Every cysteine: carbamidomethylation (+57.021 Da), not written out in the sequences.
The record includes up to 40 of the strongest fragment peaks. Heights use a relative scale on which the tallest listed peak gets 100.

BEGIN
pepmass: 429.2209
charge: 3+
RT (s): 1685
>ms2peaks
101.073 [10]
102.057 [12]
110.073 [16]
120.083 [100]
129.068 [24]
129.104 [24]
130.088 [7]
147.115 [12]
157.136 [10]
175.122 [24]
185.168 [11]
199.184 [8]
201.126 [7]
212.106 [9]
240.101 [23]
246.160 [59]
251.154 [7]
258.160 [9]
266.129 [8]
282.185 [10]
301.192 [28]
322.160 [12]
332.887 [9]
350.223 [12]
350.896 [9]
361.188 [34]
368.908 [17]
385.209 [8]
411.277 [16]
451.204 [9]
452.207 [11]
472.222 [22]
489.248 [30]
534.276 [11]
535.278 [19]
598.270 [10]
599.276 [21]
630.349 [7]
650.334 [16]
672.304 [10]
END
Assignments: 175.12 -> y1+ +R, 246.16 -> y2+ +A, 361.19 -> y3+ +D, 489.25 -> y4+ +Q, 350.22 -> b3+ +VIH, 650.33 -> b6+ +QN(deam)G, 472.22 -> y4-NH3+, 185.17 -> a2+, 251.15 -> internal-IH, 266.13 -> internal-HQ, 101.07 -> imm. Q, 110.07 -> imm. H, 120.08 -> imm. F
Interpretation: VIHQN(deam)GFQDAR
Posterior probability: 95%
Alternative assignments: none found
Mods: deamidation on N5 | Explained intensity: 50% | Backbone bonds with an ion: 6 of 10 | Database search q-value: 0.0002 | Neutral mass: 1284.641 Da | Order taken from the database: V1-H3, Q4-G6

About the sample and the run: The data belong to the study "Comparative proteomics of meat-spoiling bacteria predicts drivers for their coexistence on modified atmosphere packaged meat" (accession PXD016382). Sample details: material: bacterial cells; medium: meat simulation medium; time: exponential growth phase. Cleaved with trypsin. Which instrument and fragmentation? Q Exactive HF-X and HCD.